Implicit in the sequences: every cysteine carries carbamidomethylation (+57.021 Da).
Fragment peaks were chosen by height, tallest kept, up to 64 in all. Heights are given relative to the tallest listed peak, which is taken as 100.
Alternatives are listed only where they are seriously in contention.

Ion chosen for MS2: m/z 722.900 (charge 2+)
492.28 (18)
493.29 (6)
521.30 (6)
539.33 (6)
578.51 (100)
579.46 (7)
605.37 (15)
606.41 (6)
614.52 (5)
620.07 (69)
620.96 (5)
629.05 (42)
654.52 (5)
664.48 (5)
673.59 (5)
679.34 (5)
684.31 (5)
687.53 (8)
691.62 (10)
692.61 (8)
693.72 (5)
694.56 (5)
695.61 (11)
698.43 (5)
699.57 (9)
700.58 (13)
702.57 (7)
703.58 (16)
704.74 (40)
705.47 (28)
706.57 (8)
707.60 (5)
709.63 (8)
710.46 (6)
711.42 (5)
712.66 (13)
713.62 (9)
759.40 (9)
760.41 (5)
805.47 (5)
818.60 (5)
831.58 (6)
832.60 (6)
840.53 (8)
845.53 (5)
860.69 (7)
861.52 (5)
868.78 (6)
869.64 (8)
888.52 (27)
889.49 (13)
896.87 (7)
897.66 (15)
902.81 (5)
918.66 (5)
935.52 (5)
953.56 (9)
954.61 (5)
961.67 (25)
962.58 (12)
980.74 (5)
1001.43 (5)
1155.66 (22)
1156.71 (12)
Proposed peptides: {"TSTPGLGLLLWMR": "99%"}
Molecular formula: C66H109N17O17S | Calculated mass: 1443.7908 Da | Intensity explained: 48% | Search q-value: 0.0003 | Neutral mass: 1443.785 Da
Ion assignments: y3 (492.28), y4 (605.37), y6 (831.58), y7 (888.52), y10 (1155.66), y10^2 (578.51), y11^2 (629.05), b9 (840.53), b10 (953.56), y11-H2O^2 (620.07), b6-H2O (539.33), b10-H2O (935.52), y3 isotope (493.29), y4 isotope (606.41), y7 isotope (889.49), b10 isotope (954.61), y10 isotope (1156.71)

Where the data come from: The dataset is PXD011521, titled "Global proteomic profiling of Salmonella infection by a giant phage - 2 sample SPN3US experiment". Digested with trypsin. The mass spectrometer was LTQ Orbitrap Velos. The fragment scans are low resolution (about ±0.5 m/z).